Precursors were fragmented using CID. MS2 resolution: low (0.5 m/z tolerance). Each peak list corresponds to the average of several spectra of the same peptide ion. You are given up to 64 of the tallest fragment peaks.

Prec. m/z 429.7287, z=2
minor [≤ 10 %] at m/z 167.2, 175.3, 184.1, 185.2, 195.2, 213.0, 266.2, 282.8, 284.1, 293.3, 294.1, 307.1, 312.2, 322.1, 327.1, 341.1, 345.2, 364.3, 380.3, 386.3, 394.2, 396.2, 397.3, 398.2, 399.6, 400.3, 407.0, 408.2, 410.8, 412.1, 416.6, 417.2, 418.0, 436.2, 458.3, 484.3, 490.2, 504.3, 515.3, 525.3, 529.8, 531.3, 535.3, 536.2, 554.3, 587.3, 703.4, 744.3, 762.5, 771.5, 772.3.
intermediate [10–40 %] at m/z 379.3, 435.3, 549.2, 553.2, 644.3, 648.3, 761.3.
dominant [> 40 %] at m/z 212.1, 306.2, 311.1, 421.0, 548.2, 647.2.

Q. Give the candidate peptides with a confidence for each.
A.
1) PNVIEMR [high]

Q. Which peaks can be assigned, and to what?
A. {"184.1": "a2+", "212.1": "b2+", "306.2": "y2+", "311.1": "b3+", "407.0": "b4-NH3+", "417.2": "y3-H2O+", "421.0": "precursor-H2O++", "435.3": "y3+", "436.2": "y3+ 13C", "535.3": "b5-H2O+", "536.2": "b5-NH3+", "548.2": "y4+", "549.2": "y4+ 13C", "553.2": "b5+", "554.3": "b5+ 13C", "647.2": "y5+", "648.3": "y5+ 13C", "744.3": "y6-NH3+", "761.3": "y6+"}

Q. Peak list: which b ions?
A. b2, b3 and b5.

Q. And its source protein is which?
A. NADP-dependent malic enzyme (maeB, P76558), residues 476 to 482.

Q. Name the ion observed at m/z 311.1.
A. Peak at m/z 311.1, assigned b3+: the first 3 residues (PNV), charge 1+.

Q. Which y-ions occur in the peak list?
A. y2, y3, y4, y5 and y6.